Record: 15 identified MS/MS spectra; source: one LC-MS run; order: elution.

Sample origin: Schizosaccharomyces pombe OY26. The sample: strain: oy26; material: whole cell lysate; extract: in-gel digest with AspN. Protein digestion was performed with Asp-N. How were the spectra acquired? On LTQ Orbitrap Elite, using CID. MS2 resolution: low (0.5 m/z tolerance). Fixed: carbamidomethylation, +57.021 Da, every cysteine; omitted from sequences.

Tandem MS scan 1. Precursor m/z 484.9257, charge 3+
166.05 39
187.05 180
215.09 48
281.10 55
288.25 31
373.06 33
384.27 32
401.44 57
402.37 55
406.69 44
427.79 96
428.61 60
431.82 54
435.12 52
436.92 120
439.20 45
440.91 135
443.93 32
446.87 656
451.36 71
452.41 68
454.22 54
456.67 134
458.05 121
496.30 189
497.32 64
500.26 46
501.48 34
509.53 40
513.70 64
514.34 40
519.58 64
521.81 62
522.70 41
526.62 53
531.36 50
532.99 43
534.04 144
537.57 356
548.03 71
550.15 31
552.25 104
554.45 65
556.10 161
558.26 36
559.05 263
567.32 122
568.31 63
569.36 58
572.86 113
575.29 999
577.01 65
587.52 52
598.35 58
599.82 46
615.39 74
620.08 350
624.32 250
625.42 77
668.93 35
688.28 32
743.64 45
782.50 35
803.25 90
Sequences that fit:
  DVKKMNLGAGTYR - confident, 99%
PTMs: none
Organism: Schizosaccharomyces pombe
Identified fragments:
| m/z | ion |
|---|---|
| 439.20 | y3+ |
| 496.30 | y4+ |
| 567.32 | y5+ |
| 624.32 | y6+ |
| 556.10 | y10++ |
| 620.08 | y11++ |
| 446.87 | y12+++ |
| 215.09 | b2+ |
| 187.05 | a2+ |
| 497.32 | y4+ iso1 |
| 625.42 | y6+ iso1 |

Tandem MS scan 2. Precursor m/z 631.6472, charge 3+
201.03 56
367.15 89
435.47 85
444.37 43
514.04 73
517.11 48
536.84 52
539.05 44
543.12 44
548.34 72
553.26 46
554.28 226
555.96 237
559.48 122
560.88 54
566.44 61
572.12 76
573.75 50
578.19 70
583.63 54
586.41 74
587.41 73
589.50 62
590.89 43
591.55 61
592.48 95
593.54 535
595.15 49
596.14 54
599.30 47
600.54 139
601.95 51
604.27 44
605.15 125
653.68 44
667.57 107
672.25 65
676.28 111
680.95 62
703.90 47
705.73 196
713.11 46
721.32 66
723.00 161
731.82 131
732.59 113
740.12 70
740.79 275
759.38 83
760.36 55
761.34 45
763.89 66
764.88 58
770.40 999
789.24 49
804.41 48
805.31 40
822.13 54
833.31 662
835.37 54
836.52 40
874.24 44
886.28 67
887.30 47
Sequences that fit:
  DIGKEETREPEIEYGK - confident, 99%
PTMs: none
Organism: Schizosaccharomyces pombe
Identified fragments:
| m/z | ion |
|---|---|
| 367.15 | y3+ |
| 835.37 | y7+ |
| 560.88 | y9++ |
| 676.28 | y11++ |
| 740.79 | y12++ |
| 804.41 | y13++ |
| 833.31 | y14++ |
| 555.96 | y14+++ |
| 593.54 | y15+++ |
| 672.25 | b6+ |
| 763.89 | b13++ |
| 731.82 | y12-NH3++ or y12-H2O++ |

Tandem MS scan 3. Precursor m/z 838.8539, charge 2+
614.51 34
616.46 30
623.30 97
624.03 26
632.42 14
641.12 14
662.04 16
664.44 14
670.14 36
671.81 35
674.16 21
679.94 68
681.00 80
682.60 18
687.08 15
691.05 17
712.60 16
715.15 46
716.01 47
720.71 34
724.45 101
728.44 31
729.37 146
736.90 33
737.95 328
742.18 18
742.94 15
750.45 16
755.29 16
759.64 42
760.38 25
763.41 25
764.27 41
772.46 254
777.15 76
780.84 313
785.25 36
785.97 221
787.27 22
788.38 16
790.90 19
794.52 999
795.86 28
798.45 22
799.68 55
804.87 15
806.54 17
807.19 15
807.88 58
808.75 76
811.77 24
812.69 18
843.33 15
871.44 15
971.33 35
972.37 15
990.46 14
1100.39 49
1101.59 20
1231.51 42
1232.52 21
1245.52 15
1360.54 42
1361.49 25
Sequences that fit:
  DNPECARQEMENIA - confident, 99%
PTMs: only the fixed ones
Organism: Schizosaccharomyces pombe
Identified fragments:
| m/z | ion |
|---|---|
| 724.45 | y12++ |
| 971.33 | b8+ |
| 1100.39 | b9+ |
| 1231.51 | b10+ |
| 1360.54 | b11+ |
| 681.00 | b11++ |
| 737.95 | b12++ |
| 794.52 | b13++ |
| 772.46 | y13-H2O++ |
| 670.14 | b6-NH3+ |
| 1101.59 | b9+ iso1 |
| 1232.52 | b10+ iso1 |
| 1361.49 | b11+ iso1 |

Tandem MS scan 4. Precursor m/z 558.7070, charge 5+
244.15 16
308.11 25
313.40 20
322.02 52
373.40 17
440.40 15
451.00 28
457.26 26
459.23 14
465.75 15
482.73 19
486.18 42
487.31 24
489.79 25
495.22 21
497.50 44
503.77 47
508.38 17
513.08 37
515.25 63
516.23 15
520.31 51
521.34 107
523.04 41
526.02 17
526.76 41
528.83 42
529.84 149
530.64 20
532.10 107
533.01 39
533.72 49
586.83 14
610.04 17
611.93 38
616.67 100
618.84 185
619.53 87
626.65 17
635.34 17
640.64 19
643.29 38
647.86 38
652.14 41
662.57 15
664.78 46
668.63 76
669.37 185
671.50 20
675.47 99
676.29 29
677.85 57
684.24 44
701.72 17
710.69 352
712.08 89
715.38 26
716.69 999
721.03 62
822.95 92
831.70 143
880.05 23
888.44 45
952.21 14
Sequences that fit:
  DAKSLQPFKLPGGTIEENRSRHPLV - fairly confident, 90%
PTMs: none
Organism: Schizosaccharomyces pombe
Identified fragments:
| m/z | ion |
|---|---|
| 618.84 | y10++ |
| 675.47 | y11++ |
| 831.70 | y15++ |
| 716.69 | y19+++ |
| 515.25 | b5+ |
| 643.29 | b6+ |
| 721.03 | b14++ |
| 710.69 | y19-H2O+++ |
| 712.08 | b14-H2O++ |
| 516.23 | b5+ iso1 |

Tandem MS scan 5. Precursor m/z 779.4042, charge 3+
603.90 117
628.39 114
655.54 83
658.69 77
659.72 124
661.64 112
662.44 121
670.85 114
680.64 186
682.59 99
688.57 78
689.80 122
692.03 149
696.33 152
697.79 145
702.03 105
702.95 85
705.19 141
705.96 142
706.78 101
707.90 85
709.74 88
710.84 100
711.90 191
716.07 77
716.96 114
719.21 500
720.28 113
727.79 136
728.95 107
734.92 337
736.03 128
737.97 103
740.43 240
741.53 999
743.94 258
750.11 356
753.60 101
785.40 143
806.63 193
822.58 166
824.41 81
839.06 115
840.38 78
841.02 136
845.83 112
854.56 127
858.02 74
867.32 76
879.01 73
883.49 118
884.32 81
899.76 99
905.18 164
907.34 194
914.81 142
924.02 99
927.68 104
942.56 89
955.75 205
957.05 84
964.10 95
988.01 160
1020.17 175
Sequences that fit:
  DLRLTGRHETGSIDKFTYGVA - fairly confident, 90%
PTMs: none
Organism: Schizosaccharomyces pombe
Identified fragments:
| m/z | ion |
|---|---|
| 785.40 | y7+ |
| 741.53 | y20+++ |
| 662.44 | b12++ |
| 719.21 | b13++ |
| 840.38 | b15++ |
| 750.11 | b20+++ |

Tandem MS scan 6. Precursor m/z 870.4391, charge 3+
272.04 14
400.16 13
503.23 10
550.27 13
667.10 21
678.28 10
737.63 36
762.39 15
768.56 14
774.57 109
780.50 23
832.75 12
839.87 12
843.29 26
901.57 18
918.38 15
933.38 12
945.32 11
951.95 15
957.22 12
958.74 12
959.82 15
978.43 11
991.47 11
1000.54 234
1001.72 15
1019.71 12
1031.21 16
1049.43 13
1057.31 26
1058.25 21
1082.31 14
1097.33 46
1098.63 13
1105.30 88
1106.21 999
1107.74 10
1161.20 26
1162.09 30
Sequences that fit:
  DGVQPNPTVGNVNQGLEIVKKENC - fairly confident, 90%
PTMs: only the fixed ones
Organism: Schizosaccharomyces pombe
Identified fragments:
| m/z | ion |
|---|---|
| 667.10 | y18+++ |
| 1057.31 | y19++ |
| 1105.30 | y20++ |
| 737.63 | y20+++ |
| 780.50 | y21+++ |

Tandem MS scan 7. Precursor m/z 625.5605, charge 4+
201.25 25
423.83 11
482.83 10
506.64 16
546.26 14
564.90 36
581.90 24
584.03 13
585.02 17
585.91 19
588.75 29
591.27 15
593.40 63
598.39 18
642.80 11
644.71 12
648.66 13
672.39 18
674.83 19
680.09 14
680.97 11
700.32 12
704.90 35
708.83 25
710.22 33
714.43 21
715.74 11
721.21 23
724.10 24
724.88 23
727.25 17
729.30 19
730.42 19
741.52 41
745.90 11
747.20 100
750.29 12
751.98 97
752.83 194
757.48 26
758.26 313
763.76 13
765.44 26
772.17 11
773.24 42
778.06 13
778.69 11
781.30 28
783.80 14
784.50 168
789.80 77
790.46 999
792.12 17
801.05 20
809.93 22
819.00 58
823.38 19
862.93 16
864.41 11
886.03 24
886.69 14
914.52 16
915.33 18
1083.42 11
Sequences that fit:
  DLTGSYKVPYHPEGPEGPKWEL - fairly confident, 90%
PTMs: none
Organism: Schizosaccharomyces pombe
Identified fragments:
| m/z | ion |
|---|---|
| 724.10 | y19+++ |
| 765.44 | b7+ |
| 886.03 | b16++ |
| 790.46 | b21+++ |
| 751.98 | y20-H2O+++ |
| 201.25 | a2+ |
| 747.20 | b20+++ or b7-H2O+ |
| 784.50 | b21-NH3+++ or b21-H2O+++ |

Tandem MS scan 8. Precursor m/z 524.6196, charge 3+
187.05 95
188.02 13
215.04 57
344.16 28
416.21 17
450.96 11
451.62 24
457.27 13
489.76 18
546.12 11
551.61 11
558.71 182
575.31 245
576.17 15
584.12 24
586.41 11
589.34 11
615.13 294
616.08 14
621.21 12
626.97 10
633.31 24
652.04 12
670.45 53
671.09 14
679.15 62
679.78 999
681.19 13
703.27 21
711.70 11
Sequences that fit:
  DVEIDVAWLKANAK - fairly confident, 90%
PTMs: none
Organism: Schizosaccharomyces pombe
Identified fragments:
| m/z | ion |
|---|---|
| 451.62 | y8++ |
| 558.71 | y10++ |
| 615.13 | y11++ |
| 679.78 | y12++ |
| 215.04 | b2+ |
| 344.16 | b3+ |
| 670.45 | y12-H2O++ |
| 187.05 | a2+ |

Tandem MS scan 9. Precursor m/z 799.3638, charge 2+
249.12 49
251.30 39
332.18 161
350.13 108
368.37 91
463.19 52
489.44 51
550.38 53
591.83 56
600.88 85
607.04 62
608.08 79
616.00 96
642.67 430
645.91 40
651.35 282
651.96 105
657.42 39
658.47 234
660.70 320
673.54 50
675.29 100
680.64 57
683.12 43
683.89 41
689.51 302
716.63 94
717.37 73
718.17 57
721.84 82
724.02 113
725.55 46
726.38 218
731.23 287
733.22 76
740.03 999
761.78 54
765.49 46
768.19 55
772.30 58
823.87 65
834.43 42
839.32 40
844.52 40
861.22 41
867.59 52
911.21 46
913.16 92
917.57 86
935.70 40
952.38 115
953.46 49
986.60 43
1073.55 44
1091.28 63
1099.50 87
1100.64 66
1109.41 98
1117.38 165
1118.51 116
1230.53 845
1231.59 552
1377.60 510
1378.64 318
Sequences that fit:
  DYPISSGHEMIFTT - confident, 99%
PTMs: none
Organism: Schizosaccharomyces pombe
Identified fragments:
| m/z | ion |
|---|---|
| 368.37 | y3+ |
| 1109.41 | y10+ |
| 660.70 | y12++ |
| 986.60 | b9+ |
| 1117.38 | b10+ |
| 1230.53 | b11+ |
| 616.00 | b11++ |
| 1377.60 | b12+ |
| 689.51 | b12++ |
| 740.03 | b13++ |
| 350.13 | y3-H2O+ |
| 463.19 | y4-H2O+ |
| 651.35 | y12-H2O++ |
| 839.32 | b8-H2O+ |
| 1099.50 | b10-H2O+ |
| 1100.64 | b10-H2O+ iso1 |
| 1118.51 | b10+ iso1 |
| 1231.59 | b11+ iso1 |
| 1378.64 | b12+ iso1 |

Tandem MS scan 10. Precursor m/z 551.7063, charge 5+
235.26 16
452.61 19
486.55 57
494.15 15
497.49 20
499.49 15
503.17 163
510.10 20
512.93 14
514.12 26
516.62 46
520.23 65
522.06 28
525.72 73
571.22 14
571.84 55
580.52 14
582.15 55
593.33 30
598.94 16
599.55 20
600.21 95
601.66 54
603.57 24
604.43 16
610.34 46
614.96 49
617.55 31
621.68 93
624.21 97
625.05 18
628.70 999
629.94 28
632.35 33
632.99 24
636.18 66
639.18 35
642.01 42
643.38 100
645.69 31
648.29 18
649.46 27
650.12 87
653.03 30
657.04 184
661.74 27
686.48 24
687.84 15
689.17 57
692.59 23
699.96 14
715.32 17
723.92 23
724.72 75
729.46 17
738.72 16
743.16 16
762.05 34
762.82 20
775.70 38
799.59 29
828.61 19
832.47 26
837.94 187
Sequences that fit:
  DALHEHAEKLNLIATYGRHLLNLI - confident, 99%
PTMs: none
Organism: Schizosaccharomyces pombe
Identified fragments:
| m/z | ion |
|---|---|
| 600.21 | y10++ |
| 692.59 | y12++ |
| 837.94 | b22+++ |

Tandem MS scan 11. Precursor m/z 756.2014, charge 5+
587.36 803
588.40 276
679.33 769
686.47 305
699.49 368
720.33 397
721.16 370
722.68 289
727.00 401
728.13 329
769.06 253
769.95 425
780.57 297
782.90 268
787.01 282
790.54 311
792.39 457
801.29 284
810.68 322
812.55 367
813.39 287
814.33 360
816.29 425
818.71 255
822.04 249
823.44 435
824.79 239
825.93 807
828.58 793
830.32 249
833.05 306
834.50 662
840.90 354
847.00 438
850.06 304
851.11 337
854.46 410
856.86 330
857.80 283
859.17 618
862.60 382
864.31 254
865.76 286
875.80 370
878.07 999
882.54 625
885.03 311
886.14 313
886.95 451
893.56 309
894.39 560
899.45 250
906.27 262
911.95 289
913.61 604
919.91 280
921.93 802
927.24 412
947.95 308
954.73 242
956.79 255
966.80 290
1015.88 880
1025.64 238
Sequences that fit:
  DHQVGLSYVVKLMQEDLATLNKQLTEHVPQSQK - confident, 99%
PTMs: none
Organism: Schizosaccharomyces pombe
Identified fragments:
| m/z | ion |
|---|---|
| 587.36 | y5+ |
| 686.47 | y6+ |
| 823.44 | y7+ |
| 769.06 | y13++ |
| 911.95 | y16++ |
| 1025.64 | y18++ |
| 921.93 | b16++ |
| 588.40 | y5+ iso1 |

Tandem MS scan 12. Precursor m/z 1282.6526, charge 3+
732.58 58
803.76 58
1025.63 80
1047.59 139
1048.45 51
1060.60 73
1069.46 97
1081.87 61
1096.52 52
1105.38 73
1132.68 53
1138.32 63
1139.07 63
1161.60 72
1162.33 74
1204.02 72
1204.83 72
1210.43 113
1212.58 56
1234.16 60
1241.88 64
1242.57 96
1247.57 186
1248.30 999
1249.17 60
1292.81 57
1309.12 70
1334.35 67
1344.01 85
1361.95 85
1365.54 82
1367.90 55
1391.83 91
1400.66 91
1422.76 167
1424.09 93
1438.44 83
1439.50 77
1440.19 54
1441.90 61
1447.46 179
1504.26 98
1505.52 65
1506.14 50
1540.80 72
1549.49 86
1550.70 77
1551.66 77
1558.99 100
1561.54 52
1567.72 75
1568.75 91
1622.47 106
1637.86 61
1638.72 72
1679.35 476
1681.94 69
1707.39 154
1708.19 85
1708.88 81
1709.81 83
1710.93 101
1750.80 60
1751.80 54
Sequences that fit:
  DANNAQLLNGLKSVEAAQTQAASGAGGFNPFAKLGSQLS - fairly confident, 90%
PTMs: none
Organism: Schizosaccharomyces pombe
Identified fragments:
| m/z | ion |
|---|---|
| 1047.59 | y10+ |
| 1161.60 | y11+ |
| 1365.54 | y13+ |
| 1422.76 | y14+ |
| 1637.86 | y17+ |
| 1708.88 | y18+ |
| 1361.95 | y28++ |
| 1504.26 | y31++ |
| 1567.72 | b15+ |
| 1638.72 | b16+ |
| 1212.58 | b25++ |
| 1400.66 | b29++ |
| 1069.46 | b21++ or y22++ |
| 1048.45 | y10+ iso1 |

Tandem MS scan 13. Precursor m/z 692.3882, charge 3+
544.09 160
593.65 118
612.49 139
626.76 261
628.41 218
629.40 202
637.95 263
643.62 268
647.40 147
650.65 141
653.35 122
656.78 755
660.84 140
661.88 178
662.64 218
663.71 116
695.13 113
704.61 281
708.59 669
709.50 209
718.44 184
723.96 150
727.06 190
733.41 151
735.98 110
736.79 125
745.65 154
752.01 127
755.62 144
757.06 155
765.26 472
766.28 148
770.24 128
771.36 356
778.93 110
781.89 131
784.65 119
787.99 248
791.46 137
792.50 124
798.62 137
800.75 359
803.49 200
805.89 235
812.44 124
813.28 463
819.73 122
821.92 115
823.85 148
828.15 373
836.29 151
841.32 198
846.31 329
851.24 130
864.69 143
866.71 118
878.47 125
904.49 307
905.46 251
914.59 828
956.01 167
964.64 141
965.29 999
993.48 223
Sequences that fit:
  DNIDLIAKRLAVLTSGFTGA - confident, 99%
PTMs: none
Organism: Schizosaccharomyces pombe
Identified fragments:
| m/z | ion |
|---|---|
| 612.49 | b11++ |
| 661.88 | b12++ |
| 718.44 | b13++ |
| 812.44 | b15++ |
| 914.59 | b17++ |
| 965.29 | b18++ |

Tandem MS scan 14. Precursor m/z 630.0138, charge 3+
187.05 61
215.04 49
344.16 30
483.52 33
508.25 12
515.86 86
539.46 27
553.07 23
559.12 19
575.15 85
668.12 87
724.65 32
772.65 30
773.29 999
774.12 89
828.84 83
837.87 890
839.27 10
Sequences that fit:
  DVEPIWATIFAKALEGK - fairly confident, 90%
PTMs: none
Identified fragments:
| m/z | ion |
|---|---|
| 539.46 | y10++ |
| 575.15 | y11++ |
| 668.12 | y12++ |
| 724.65 | y13++ |
| 483.52 | y13+++ |
| 773.29 | y14++ |
| 515.86 | y14+++ |
| 837.87 | y15++ |
| 215.04 | b2+ |
| 344.16 | b3+ |
| 828.84 | y15-H2O++ or y15-NH3++ |

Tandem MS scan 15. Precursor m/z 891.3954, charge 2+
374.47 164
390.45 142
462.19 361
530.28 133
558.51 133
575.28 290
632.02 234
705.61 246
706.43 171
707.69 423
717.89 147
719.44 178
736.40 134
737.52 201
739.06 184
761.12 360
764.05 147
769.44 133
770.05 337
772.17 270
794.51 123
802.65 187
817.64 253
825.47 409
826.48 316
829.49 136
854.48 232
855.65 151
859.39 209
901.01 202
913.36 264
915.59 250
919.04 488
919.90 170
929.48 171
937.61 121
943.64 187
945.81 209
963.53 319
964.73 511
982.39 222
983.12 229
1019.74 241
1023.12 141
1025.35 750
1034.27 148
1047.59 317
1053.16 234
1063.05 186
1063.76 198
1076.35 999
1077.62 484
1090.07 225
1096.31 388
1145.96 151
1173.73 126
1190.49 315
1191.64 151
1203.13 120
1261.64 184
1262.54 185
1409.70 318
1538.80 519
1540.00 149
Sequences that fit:
  DQCDGCGGLLNAFELI - fairly confident, 90%
PTMs: only the fixed ones
Organism: Schizosaccharomyces pombe
Identified fragments:
| m/z | ion |
|---|---|
| 374.47 | y3+ |
| 1538.80 | y14+ |
| 736.40 | b6+ |
| 963.53 | b9+ |
| 1076.35 | b10+ |
| 1190.49 | b11+ |
| 1261.64 | b12+ |
| 915.59 | y8-NH3+ |
| 1191.64 | b11+ iso1 |
| 1540.00 | y14+ iso1 |